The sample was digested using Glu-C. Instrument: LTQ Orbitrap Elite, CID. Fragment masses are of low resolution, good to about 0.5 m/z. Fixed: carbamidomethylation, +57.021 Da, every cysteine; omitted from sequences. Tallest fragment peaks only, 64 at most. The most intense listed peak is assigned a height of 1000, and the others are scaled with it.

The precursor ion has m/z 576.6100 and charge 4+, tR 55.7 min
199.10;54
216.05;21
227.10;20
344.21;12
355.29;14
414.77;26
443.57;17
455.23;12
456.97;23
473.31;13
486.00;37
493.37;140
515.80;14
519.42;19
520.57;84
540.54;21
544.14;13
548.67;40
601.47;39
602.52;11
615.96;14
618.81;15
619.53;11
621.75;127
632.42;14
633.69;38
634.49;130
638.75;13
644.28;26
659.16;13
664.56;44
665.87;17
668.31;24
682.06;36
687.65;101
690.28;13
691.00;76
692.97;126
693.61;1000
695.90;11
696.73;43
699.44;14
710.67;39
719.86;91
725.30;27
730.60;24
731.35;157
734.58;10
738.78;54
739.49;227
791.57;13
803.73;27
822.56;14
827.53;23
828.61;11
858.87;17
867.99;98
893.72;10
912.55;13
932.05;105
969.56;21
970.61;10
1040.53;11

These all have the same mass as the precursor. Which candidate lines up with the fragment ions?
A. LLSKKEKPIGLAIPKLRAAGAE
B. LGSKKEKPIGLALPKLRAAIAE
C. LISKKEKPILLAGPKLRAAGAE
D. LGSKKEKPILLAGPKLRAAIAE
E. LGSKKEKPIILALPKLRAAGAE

C
Series b and y, matched ions: 23 for A, 8 for B, 27 for C, 7 for D and 9 for E.

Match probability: 0.99
Annotation: {"456.97": "y9++", "969.56": "y10", "520.57": "y11++", "493.37": "y15+++", "867.99": "y17++", "932.05": "y18++", "621.75": "y18+++", "827.53": "b7", "696.73": "b13++", "719.86": "b21+++", "199.10": "a2", "828.61": "b7 13C", "970.61": "y10 13C"}